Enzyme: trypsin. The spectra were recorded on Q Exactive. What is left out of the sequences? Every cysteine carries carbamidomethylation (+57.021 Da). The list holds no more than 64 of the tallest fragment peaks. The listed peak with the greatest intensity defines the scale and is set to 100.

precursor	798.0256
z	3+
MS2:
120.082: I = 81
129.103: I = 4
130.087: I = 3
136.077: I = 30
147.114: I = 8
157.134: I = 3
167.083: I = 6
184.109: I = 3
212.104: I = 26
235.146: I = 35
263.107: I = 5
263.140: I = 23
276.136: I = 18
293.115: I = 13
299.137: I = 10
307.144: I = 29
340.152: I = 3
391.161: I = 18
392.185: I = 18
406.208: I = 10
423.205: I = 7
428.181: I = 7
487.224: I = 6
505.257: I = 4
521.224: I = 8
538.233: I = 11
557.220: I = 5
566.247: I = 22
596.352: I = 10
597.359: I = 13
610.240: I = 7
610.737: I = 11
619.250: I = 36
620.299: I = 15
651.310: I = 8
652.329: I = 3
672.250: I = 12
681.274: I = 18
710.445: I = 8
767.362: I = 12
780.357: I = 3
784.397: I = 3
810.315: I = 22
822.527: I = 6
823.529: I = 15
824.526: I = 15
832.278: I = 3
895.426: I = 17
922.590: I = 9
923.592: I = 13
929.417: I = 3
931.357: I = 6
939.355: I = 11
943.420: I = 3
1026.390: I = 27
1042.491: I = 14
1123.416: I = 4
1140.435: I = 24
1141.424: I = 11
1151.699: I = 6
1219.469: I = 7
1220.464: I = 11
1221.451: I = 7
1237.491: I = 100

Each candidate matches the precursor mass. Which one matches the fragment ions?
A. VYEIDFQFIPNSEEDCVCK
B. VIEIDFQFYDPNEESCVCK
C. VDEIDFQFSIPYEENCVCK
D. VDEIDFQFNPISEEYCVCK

Result: A, VYEIDFQFIPNSEEDCVCK. Count the b and y ions that match: 17 for A, 6 for B, 4 for C and 4 for D.

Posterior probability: 0.99
Peak identities:
* 147.114 = y1+
* 307.144 = y2+
* 406.208 = y3+
* 566.247 = y4+
* 681.274 = y5+
* 810.315 = y6+
* 939.355 = y7+
* 1026.390 = y8+
* 1140.435 = y9+
* 1237.491 = y10+
* 619.250 = y10++
* 263.140 = b2+
* 392.185 = b3+
* 620.299 = b5+
* 767.362 = b6+
* 895.426 = b7+
* 1042.491 = b8+
* 129.103 = y1-H2O+
* 130.087 = y1-NH3+
* 1123.416 = y9-NH3+
* 1219.469 = y10-H2O+
* 1220.464 = y10-NH3+
* 610.240 = y10-H2O++
* 610.737 = y10-NH3++
* 235.146 = a2+
* 184.109 = int PN-CO
* 212.104 = int PN
* 276.136 = int FQ
* 293.115 = int YE
* 299.137 = int PNS
* 391.161 = int DFQ
* 423.205 = int FQF
* 428.181 = int PNSE
* 521.224 = int YEID
* 538.233 = int DFQF
* 557.220 = int PNSEE
* 672.250 = int PNSEED
* 120.082 = imm. F
* 136.077 = imm. Y